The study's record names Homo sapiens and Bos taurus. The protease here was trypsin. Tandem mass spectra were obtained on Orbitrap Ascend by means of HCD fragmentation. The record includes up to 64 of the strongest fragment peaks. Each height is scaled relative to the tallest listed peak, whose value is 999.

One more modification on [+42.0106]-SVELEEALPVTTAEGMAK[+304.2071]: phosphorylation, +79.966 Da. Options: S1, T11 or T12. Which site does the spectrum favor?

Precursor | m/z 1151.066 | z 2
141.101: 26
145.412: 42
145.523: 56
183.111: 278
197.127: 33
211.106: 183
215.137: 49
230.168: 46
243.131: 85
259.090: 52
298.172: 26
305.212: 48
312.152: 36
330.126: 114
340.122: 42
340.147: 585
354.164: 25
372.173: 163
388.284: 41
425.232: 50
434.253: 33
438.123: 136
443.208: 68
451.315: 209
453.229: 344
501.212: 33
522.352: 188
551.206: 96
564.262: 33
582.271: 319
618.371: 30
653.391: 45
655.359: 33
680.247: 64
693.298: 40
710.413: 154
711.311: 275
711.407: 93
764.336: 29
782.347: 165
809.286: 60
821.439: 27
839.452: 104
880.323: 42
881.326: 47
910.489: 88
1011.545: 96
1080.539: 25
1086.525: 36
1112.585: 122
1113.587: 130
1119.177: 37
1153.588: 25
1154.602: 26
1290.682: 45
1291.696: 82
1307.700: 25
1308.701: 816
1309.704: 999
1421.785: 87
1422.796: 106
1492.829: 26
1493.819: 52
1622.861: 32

The modification resides on S1; written in full, [+42.0106]-S[+79.9663]VELEEALPVTTAEGMAK[+304.2071]. A modification at S1 accounts for b3 at 438.123, y8 at 1112.585 and y10 at 1308.701, whereas one at T11 does not. On the basis of b3 at 438.123, y8 at 1112.585 and y10 at 1308.701, the site that fits is S1, not T12.

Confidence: very high, 99%
What each peak is:
| m/z | ion |
|---|---|
| 197.127 | int(PV) |
| 211.106 | b2-H3PO4 |
| 215.137 | int(EL-CO) |
| 243.131 | int(EL) |
| 259.090 | int(EE) |
| 298.172 | int(PVT) |
| 305.212 | whole tag |
| 330.126 | int(EEA) |
| 340.147 | b3-H3PO4 |
| 354.164 | int(ELE-H2O) |
| 372.173 | int(ELE) |
| 438.123 | b3 |
| 443.208 | int(LEEA) |
| 451.315 | y1 |
| 453.229 | b4-H3PO4 |
| 501.212 | int(ELEE) |
| 522.352 | y2 |
| 551.206 | b4 |
| 582.271 | b5-H3PO4 |
| 653.391 | y3 |
| 680.247 | b5 |
| 710.413 | y4 |
| 711.311 | b6-H3PO4 |
| 782.347 | b7-H3PO4 |
| 809.286 | b6 |
| 821.439 | y5-H2O |
| 839.452 | y5 |
| 880.323 | b7 |
| 910.489 | y6 |
| 1011.545 | y7 |
| 1112.585 | y8 |
| 1113.587 | y8 isotope |
| 1290.682 | y10-H2O |
| 1308.701 | y10 |
| 1309.704 | y10 isotope |
| 1421.785 | y11 |
| 1422.796 | y11 isotope |
| 1492.829 | y12 |